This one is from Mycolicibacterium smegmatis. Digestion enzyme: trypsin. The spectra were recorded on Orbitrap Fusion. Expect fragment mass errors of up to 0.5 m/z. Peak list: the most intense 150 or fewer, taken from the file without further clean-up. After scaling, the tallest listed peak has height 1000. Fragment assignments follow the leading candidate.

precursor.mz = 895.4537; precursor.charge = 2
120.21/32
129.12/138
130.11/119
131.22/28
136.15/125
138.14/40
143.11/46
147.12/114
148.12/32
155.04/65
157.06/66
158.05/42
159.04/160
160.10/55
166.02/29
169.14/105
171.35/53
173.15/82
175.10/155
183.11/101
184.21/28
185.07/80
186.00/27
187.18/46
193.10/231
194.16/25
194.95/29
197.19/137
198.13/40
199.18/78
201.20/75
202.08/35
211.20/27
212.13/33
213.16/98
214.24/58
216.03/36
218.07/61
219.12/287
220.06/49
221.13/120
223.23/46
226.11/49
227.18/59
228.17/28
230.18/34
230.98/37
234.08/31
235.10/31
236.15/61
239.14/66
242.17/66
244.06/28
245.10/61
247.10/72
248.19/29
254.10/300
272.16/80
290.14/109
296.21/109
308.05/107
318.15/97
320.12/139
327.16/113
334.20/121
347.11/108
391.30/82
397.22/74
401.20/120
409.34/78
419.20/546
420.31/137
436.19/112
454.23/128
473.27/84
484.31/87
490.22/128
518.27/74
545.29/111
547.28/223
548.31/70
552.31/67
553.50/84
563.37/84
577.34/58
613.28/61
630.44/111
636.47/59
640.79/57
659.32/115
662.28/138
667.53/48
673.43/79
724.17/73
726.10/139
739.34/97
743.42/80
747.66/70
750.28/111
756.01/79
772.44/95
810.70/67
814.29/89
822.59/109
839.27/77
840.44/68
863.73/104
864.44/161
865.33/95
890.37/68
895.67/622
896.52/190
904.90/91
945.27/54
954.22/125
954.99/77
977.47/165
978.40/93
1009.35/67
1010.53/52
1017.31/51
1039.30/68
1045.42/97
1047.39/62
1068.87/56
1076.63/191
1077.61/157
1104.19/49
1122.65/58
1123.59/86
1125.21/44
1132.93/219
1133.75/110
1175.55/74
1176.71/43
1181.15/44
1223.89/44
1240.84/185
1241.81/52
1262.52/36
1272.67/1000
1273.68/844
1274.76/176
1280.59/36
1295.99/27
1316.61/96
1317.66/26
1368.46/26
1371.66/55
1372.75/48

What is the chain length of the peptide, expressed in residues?
It contains 17 residues.

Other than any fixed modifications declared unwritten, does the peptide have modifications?
Yes, record oxidation on M4.

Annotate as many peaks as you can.
175.10 = y1 +R; 347.11 = y3 +TA; 547.28 = y5 +AE; 662.28 = y6 +D; 864.44 = y8 +SD; 977.47 = y9 +L; 1076.63 = y10 +V; 1175.55 = y11 +V; 1272.67 = y12 +P; 1371.66 = y13 +V; 201.20 = b2 +VT; 272.16 = b3 +A; 419.20 = b4 +M(ox); 518.27 = b5 +V; 183.11 = b2-H2O; 254.10 = b3-H2O; 401.20 = b4-H2O; 173.15 = a2; 391.30 = a4; 490.22 = a5; 420.31 = b4 isotope; 548.31 = y5 isotope; 865.33 = y8 isotope; 978.40 = y9 isotope; 1077.61 = y10 isotope; 1176.71 = y11 isotope; 1273.68 = y12 isotope; 1372.75 = y13 isotope

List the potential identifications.
1. VTAM(ox)VPVVLSDDAETAR (99%)

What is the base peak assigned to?
You are looking at y12 at m/z 1272.67, which corresponds to the last 12 residues (PVVLSDDAETAR), charge 1+.

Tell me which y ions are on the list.
y1, y3, y5, y6, y8, y9, y10, y11, y12 and y13.

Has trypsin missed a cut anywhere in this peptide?
No missed sites.

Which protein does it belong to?
Monooxygenase (MSMEG_5732, A0R477), residues 213 to 229 (not unique: other genes encoding it, 1).